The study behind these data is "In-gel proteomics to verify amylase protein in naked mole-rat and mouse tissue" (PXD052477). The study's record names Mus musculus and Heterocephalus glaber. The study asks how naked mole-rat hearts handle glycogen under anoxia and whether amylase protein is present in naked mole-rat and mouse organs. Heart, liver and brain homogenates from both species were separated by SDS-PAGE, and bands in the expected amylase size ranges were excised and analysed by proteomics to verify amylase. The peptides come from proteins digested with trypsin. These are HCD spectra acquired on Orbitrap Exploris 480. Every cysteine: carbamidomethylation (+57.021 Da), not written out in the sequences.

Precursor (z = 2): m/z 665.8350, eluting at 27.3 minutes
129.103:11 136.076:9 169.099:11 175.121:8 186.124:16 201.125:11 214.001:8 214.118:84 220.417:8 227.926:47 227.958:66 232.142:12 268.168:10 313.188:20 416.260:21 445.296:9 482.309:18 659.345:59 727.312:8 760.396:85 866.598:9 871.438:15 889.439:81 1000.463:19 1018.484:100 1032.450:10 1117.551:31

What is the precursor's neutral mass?
Neutral mass = 2 × (m/z − 1.00728) = 1329.655 Da.

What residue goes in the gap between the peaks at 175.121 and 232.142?
Spacing 57.021 -> glycine (G), residue mass 57.021.

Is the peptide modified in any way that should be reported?
No.

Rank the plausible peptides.
VNVEETGGEALGR [99%]

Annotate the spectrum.
175.121 y1
186.124 a2
214.118 b2
232.142 y2
313.188 b3
416.260 y4
659.345 y7
760.396 y8
871.438 y9-H2O
889.439 y9
1000.463 y10-H2O
1018.484 y10
1117.551 y11

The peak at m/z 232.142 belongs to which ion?
The ion observed at m/z 232.142 is y2. It represents the last 2 residues (GR), charge 1+.

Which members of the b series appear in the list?
b2 and b3.

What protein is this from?
Hemoglobin subunit beta (LOC101696428, A0A0A7HRP5, Heterocephalus glaber), residues 19 to 31 (not unique: other genes encoding it, 1).